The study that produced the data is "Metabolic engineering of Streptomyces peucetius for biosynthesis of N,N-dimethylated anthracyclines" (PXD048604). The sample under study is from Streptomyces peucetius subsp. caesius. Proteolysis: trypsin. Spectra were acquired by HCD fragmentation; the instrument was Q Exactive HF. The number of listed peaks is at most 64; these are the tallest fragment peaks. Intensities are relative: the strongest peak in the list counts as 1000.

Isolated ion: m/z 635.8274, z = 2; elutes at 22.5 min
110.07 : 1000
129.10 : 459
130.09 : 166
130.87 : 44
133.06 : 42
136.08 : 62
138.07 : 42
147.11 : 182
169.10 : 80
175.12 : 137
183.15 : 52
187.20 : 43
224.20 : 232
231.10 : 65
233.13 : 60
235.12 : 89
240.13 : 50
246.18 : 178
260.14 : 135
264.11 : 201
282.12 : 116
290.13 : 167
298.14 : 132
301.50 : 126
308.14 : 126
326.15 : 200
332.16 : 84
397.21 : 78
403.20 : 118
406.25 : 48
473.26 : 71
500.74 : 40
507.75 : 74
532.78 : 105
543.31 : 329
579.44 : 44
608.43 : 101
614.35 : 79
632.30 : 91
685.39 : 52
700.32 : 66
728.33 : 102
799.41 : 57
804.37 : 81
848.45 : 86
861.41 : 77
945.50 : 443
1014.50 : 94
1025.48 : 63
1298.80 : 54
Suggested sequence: STHPYAAPAEVK, firm, 99%
Theoretical neutral mass: 1269.6354 Da
Explained intensity: 65%
Bonds covered: 7 of 11
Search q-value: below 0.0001
Residues whose order the peaks leave open: S1-H3, P8-E10
Ion assignments:
147.11,y1
246.18,y2
543.31,y5
614.35,y6
685.39,y7
848.45,y8
945.50,y9
473.26,y9 2+
326.15,b3
728.33,b7
1025.48,b10
129.10,y1-H2O
130.09,y1-NH3
532.78,y10-H2O 2+
308.14,b3-H2O
169.10,internal AP
235.12,internal HP
240.13,internal AAP
298.14,internal PAE
332.16,internal PYA
397.21,internal PAEV
403.20,internal PYAA
110.07,H immonium
136.08,Y immonium